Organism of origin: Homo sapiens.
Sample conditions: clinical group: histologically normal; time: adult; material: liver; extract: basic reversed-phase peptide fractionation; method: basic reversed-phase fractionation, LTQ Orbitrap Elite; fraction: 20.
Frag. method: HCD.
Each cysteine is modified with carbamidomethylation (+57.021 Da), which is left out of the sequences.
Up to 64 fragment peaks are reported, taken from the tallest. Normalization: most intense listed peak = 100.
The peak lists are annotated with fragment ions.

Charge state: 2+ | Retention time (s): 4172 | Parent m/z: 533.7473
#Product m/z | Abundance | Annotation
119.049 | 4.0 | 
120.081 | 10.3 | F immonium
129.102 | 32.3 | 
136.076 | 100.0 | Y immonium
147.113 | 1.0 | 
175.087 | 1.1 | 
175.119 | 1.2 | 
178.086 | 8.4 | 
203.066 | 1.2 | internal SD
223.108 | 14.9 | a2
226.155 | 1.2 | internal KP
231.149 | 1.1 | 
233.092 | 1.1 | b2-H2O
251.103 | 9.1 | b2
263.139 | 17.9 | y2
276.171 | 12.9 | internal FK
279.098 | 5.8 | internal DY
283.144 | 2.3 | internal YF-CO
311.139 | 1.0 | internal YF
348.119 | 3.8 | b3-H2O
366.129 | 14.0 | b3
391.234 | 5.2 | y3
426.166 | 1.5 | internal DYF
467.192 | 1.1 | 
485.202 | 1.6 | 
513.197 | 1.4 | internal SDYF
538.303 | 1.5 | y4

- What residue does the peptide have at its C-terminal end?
  F = phenylalanine.

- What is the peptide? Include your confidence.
  YSDYFKPF [0.99]